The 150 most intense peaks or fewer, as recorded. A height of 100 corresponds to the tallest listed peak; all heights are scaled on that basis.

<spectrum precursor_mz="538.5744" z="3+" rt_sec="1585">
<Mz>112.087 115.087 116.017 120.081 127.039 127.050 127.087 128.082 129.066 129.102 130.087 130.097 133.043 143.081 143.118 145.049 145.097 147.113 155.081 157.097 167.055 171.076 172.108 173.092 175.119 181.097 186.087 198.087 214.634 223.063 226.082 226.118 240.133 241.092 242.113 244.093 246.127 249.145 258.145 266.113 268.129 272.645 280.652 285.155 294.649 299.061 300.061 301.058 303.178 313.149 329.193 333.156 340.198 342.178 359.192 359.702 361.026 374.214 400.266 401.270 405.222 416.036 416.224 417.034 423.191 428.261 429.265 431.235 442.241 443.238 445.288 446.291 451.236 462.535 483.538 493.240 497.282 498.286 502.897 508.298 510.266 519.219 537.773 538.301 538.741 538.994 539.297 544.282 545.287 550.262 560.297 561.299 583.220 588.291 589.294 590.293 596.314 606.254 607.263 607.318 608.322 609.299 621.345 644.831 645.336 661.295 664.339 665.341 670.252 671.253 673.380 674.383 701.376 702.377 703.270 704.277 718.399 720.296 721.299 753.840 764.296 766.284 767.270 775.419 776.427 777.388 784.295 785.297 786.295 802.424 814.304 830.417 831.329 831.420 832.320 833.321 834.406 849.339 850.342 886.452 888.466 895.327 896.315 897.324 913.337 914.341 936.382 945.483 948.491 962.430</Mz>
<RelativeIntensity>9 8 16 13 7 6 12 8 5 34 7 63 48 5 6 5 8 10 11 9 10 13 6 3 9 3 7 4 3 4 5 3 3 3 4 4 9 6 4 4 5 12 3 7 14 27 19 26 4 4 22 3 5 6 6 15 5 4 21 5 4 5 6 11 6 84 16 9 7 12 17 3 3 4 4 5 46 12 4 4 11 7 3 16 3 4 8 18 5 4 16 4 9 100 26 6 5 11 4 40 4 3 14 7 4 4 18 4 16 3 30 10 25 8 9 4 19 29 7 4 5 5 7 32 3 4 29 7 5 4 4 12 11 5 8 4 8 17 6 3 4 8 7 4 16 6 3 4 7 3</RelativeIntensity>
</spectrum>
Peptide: RTAVC[Carbamidomethyl]IENSC[Carbamidomethyl]M[Oxidation]EK
Estimated confidence: near certain, 99%
Mods: carbamidomethylation on C5, carbamidomethylation on C10 and oxidation on M11; Molecular formula: C62H108N20O24S3; Precursor error: +0.4 ppm; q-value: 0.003; Protein: Periostin (POSTN, Q15063); Termini: one end was not made by the enzyme
Ion assignments: 147.113 is y1 +K, 423.191 is y3 +M[Oxidation]E, 583.220 is y4 +C[Carbamidomethyl], 670.252 is y5 +S, 784.295 is y6 +N, 913.337 is y7 +E, 329.193 is b3 +RTA, 428.261 is b4 +V, 214.634 is b4++, 588.291 is b5 +C[Carbamidomethyl], 294.649 is b5++, 701.376 is b6 +I, 830.417 is b7 +E, 129.102 is y1-H2O, 130.087 is y1-NH3, 258.145 is y2-H2O, 359.192 is y3-CH4SO, 519.219 is y4-CH4SO, 606.254 is y5-CH4SO, 766.284 is y6-H2O, 767.270 is y6-NH3, 849.339 is y7-CH4SO, 895.327 is y7-H2O, 896.315 is y7-NH3, 720.296 is y12-H2O++, 400.266 is a4, 560.297 is a5, 673.380 is a6, 802.424 is a7, 112.087 is Imm-R-NH3, 133.043 is Imm-C(cam), 401.270 is a4 isotope, 429.265 is b4 isotope, 561.299 is a5 isotope, 589.294 is b5 isotope, 590.293 is b5 2nd isotope, 607.263 is y5-CH4SO isotope, 671.253 is y5 isotope, 674.383 is a6 isotope, 702.377 is b6 isotope, 785.297 is y6 isotope, 786.295 is y6 2nd isotope, 831.420 is b7 isotope, 850.342 is y7-CH4SO isotope, 897.324 is y7-NH3 isotope, 914.341 is y7 isotope

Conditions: The sample analysed here came from Homo sapiens. Experimental condition: material: normal distant gastric mucosa ECM (decellularized); clinical group: gastric adenocarcinoma patient. The protease here was trypsin. Measured on Q Exactive (HCD).